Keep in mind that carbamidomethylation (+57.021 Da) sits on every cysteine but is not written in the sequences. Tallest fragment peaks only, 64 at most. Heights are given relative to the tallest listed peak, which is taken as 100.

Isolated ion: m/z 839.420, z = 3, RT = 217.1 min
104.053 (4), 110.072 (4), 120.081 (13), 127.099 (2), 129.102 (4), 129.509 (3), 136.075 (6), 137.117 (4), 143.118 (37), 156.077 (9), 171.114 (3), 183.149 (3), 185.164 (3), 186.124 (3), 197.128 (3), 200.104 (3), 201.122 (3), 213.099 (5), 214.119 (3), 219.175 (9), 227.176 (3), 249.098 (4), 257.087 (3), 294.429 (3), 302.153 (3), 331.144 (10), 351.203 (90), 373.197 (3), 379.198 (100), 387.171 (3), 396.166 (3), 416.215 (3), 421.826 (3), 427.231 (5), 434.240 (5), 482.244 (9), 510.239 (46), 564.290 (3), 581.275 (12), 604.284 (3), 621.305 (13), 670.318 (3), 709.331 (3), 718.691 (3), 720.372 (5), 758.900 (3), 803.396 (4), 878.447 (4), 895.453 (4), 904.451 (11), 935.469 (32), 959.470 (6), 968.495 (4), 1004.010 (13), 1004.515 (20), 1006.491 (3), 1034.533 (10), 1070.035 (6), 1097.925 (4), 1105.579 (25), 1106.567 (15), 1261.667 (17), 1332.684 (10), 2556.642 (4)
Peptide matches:
1. [-17.0265]-QPGLMAQMATTAAGVAVGSAVGHTLGH [0.99]
Chemical formula: C107H174N32O34S2
Calculated monoisotopic mass: 2515.2312 Da
Backbone bonds with an ion: 15 of 26
Protein: Coiled-coil-helix-coiled-coil-helix domain-containing protein 2 (CHCHD2, Q9Y6H1)
Taxon: Homo sapiens
Neutral mass: 2515.238 Da
Explained peaks: 156.077 y1, 213.099 y2, 427.231 y4, 214.119 y4²⁺, 564.290 y5, 621.305 y6, 720.372 y7, 878.447 y9, 935.469 y10, 1034.533 y11, 1105.579 y12, 1261.667 y14, 904.451 y20²⁺, 968.495 y21²⁺, 1004.010 y22²⁺, 379.198 b4, 510.239 b5, 581.275 b6, 709.331 b7, 302.153 y6-H2O²⁺, 895.453 y20-H2O²⁺, 351.203 a4, 482.244 a5, 143.118 GL-CO internal, 171.114 GL internal, 200.104 AQ internal, 331.144 MAQ internal, 104.053 immonium M, 110.072 immonium H, 1004.515 y22²⁺ 13C

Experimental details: organism=Homo sapiens. Sample conditions: material: formalin-fixed paraffin-embedded tumor tissue; clinical group: diffuse large B-cell lymphoma; mixed: patient tumor and super-SILAC cell line standard; extract: tryptic peptides, strong anion exchange fractionation. Fragment ions were generated by HCD.